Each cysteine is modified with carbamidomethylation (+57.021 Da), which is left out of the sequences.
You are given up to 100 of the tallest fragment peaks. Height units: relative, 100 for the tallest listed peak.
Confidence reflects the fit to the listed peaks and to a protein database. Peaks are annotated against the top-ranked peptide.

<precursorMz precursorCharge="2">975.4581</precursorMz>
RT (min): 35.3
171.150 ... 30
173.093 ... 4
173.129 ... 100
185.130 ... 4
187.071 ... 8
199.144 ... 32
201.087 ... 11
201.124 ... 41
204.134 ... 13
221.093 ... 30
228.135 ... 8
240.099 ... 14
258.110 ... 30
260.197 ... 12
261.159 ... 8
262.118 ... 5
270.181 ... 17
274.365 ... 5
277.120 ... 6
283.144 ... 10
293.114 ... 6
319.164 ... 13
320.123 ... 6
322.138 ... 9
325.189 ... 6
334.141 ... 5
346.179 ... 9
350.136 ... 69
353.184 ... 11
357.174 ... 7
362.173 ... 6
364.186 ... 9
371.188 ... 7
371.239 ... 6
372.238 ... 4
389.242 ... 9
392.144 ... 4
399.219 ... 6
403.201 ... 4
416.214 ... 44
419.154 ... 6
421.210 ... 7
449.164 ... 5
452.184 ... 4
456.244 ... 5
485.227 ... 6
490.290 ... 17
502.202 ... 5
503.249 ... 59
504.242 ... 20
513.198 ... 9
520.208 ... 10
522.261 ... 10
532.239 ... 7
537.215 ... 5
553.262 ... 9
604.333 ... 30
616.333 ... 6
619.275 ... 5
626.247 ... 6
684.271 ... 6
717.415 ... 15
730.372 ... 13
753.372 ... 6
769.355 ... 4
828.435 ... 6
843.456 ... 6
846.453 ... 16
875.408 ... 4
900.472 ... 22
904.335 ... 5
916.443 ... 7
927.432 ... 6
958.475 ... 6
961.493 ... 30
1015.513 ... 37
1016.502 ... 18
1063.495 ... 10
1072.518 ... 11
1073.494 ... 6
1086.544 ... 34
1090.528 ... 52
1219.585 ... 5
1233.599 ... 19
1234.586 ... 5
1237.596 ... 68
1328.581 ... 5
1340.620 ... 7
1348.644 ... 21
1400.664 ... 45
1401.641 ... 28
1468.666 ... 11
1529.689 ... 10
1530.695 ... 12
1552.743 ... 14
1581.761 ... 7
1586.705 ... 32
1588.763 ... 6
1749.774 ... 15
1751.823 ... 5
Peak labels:
y2 +LK: 260.197
y3 +E: 389.242
y4 +T: 490.290
y5 +N: 604.333
y6 +I: 717.415
y7 +E: 846.453
y8 +D: 961.493
y9 +E: 1090.528
y10 +F: 1237.596
y11 +Y: 1400.664
y12 +E: 1529.689
y13 +G: 1586.705
y14 +Y: 1749.774
y14++: 875.408
b2 +SI: 201.124
b3 +Y: 364.186
b4 +G: 421.210
y7-H2O: 828.435
y9-H2O: 1072.518
y9-NH3: 1073.494
y10-H2O: 1219.585
b3-H2O: 346.179
b4-H2O: 403.201
b5-H2O: 532.239
b11-H2O: 1328.581
a2: 173.129
int YGE: 350.136
int FED: 392.144
int YGEY: 513.198
y12 13C: 1530.695
Sequences that fit:
1. SIYGEYFEDEINTELK (99%)
Modifications: none
Theoretical neutral mass: 1948.8942 Da
Precursor error: +3.8 ppm
Matched intensity: 44%
Stretches of unproven order: S1-I2, L15-K16

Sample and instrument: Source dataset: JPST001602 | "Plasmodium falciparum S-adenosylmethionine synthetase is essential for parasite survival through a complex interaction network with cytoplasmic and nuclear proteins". The sample: organism: Plasmodium falciparum; strain: NF54; extract: streptavidin pull-down of biotinylated proteins; method: nanoLC-MS/MS Orbitrap Exploris 480 DDA positive mode. Proteolysis: trypsin. Acquired with HCD fragmentation.